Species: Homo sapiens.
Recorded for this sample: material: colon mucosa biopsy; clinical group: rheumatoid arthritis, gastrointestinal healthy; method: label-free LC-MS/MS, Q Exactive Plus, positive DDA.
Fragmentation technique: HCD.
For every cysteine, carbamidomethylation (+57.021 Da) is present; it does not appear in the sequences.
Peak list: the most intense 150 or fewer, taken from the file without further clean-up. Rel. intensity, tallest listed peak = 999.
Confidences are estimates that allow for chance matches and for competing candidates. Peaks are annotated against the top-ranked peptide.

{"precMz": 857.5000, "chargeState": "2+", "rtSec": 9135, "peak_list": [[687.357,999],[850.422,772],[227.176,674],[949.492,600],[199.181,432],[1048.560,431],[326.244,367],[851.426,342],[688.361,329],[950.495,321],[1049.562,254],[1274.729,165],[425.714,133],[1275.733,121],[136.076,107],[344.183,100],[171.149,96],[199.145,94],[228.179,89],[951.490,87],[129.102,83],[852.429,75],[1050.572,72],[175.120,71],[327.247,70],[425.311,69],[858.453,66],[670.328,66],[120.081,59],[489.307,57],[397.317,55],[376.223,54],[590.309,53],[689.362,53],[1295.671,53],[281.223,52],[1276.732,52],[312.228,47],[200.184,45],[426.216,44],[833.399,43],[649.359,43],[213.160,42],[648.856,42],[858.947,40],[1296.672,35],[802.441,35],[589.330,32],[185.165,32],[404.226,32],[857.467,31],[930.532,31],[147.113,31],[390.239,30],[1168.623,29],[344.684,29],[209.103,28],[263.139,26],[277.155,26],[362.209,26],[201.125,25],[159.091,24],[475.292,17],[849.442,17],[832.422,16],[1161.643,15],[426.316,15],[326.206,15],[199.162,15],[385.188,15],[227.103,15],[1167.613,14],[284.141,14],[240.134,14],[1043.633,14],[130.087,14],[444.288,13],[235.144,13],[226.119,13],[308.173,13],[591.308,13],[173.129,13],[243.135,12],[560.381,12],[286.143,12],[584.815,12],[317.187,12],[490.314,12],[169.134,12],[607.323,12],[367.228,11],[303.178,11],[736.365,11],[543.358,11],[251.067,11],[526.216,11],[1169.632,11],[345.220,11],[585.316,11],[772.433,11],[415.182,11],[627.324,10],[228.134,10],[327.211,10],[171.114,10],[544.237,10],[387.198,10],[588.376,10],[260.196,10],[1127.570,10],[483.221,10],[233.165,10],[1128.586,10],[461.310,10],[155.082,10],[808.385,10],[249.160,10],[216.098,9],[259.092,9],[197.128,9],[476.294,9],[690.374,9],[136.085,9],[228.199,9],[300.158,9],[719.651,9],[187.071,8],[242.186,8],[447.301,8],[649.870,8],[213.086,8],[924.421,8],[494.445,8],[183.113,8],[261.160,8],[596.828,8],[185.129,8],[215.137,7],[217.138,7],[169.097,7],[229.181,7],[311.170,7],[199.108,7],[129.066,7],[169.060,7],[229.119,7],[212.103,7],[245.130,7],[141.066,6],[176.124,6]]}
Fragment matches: 175.120 (y1 +R); 303.178 (y2 +Q); 404.226 (y3 +T); 590.309 (y4 +W); 687.357 (y5 +P); 850.422 (y6 +Y); 949.492 (y7 +V); 1048.560 (y8 +V); 1161.643 (y9 +L); 1274.729 (y10 +L); 387.198 (y3-17); 670.328 (y5-17); 833.399 (y6-17); 199.145 (a2); 171.114 (internal-LG); 185.165 (internal-LV-28); 199.181 (internal-LL-28); 213.160 (internal-LV); 227.176 (internal-LL); 235.144 (internal-VY-28); 263.139 (internal-VY); 284.141 (internal-PW); 312.228 (internal-LVV); 326.244 (internal-LLV); 362.209 (internal-VVY); 385.188 (internal-PWT); 425.311 (internal-LLVV); 475.292 (internal-LVVY); 136.076 (Imm-Y); 159.091 (Imm-W); 176.124 (y1 isotope); 200.184 (internal-LL-28 isotope); 228.179 (internal-LL isotope); 229.181 (internal-LL 2nd isotope); 327.247 (internal-LLV isotope); 426.316 (internal-LLVV isotope); 476.294 (internal-LVVY isotope); 591.308 (y4 isotope); 688.361 (y5 isotope); 689.362 (y5 2nd isotope); 851.426 (y6 isotope); 852.429 (y6 2nd isotope); 950.495 (y7 isotope); 951.490 (y7 2nd isotope); 1049.562 (y8 isotope); 1050.572 (y8 2nd isotope); 1275.733 (y10 isotope); 1276.732 (y10 2nd isotope)
Candidate sequences:
1) [Acetyl]-ALGRLLVVYPWTQR (90%)
Mods: acetylation on the N-terminus | Chemical formula: C81H128N22O19 | Precursor error: +7.5 ppm | Cleavages seen: 10 of 13 | Neutral mass: 1712.985 Da